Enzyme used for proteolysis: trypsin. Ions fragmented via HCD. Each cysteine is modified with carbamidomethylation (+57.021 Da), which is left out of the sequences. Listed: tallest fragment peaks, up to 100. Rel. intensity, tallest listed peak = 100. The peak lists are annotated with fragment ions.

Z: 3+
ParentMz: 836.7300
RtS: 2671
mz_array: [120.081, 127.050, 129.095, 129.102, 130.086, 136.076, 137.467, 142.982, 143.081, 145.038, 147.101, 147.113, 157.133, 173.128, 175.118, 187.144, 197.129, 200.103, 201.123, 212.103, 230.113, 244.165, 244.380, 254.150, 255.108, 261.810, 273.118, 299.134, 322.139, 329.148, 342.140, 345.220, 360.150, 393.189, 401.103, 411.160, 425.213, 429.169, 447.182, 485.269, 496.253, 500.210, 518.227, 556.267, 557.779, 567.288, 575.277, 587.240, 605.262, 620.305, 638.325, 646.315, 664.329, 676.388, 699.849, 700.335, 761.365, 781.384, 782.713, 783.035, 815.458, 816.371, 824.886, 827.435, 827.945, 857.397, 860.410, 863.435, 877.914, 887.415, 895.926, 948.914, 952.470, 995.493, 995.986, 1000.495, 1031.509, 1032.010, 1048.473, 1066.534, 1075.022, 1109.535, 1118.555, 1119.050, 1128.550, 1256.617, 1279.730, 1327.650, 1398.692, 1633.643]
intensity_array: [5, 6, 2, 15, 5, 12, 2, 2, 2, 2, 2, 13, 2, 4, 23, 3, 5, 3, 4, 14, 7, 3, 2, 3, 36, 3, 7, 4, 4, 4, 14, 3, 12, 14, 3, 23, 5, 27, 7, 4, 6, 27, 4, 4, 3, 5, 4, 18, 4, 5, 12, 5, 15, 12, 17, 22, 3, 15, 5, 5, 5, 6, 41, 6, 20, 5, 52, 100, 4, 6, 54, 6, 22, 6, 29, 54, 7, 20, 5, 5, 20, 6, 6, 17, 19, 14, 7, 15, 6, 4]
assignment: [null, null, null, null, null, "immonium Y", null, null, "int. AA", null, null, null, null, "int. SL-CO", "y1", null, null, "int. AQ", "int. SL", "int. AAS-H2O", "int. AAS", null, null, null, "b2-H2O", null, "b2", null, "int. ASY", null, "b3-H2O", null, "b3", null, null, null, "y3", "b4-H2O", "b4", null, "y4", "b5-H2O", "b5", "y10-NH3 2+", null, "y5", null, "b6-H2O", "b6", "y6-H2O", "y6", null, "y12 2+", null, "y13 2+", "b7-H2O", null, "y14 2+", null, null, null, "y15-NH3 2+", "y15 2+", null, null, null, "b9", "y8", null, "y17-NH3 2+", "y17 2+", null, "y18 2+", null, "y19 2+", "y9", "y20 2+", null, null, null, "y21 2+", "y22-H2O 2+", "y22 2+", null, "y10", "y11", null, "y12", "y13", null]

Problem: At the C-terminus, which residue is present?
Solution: Arginine, i.e. R.

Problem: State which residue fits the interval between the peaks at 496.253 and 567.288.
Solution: Peak-to-peak difference 71.035; matches alanine (A), residue mass 71.037.

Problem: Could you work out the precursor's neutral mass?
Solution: Subtract 1.00728 from the m/z and multiply the result by 3: 2507.168 Da.

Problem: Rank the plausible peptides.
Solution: (+43.01)-TQSSASLAASYAAQQHPQAAASYR (prob. 99%)

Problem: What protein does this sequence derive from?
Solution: RNA-binding protein 14 (RBM14, Q96PK6), residues 518 to 541.

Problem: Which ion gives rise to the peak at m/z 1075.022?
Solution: The peak at m/z 1075.022 comes from y21 2+, that is, the last 21 residues (SASLAASYAAQQHPQAAASYR), charge 2+.

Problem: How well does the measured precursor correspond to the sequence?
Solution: Taking 836.7336 as the calculated m/z, the error equals -4.3 ppm.

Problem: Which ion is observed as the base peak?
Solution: The ion y8 gives the peak at m/z 863.435; it corresponds to the last 8 residues (PQAAASYR), charge 1+.